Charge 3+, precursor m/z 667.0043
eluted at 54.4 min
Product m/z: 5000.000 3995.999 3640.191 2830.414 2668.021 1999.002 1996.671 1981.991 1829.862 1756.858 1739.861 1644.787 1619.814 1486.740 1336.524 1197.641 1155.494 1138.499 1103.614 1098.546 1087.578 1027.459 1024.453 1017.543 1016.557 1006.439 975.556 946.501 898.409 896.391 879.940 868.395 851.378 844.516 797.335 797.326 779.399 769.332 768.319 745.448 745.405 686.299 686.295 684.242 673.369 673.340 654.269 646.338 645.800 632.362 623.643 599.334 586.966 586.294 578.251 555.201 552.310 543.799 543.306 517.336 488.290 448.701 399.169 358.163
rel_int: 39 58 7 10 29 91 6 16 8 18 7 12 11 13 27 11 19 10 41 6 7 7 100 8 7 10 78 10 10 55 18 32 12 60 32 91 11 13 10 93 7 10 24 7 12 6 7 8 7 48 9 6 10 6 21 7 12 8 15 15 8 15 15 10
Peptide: IEHEC[+57.0215]QVQMVLDELKK (confident, 99%)
PTMs: carbamidomethylation on C5; Chemical formula: C85H143N23O28S2; Precursor mass error: -0.2 ppm; Bond coverage: 9 of 15; Residues whose order the peaks leave open: I1-E2, E4-Q6, E13-K16
What each peak is:
* 358.163 = int. LDE
* 399.169 = b6++
* 448.701 = b7++
* 517.336 = y4+
* 543.306 = y9-H2O++
* 543.799 = y9-NH3++
* 552.310 = y9++
* 555.201 = int. HEC[+57.0215]Q
* 578.251 = b9++
* 586.294 = y14+++
* 632.362 = y5+
* 745.448 = y6+
* 769.332 = a6+
* 797.326 = b6+
* 844.516 = y7+
* 868.395 = a7+
* 896.391 = b7+
* 975.556 = y8+
* 1006.439 = b8-H2O+
* 1024.453 = b8+
* 1103.614 = y9+
* 1155.494 = b9+
* 1619.814 = y13+
* 1739.861 = y14-NH3+
* 1999.002 = prec+

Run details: The sample was obtained from Adineta vaga. Conditions of this sample: material: whole animal soluble protein extract. Cleaved with trypsin. The instrument was timsTOF Pro.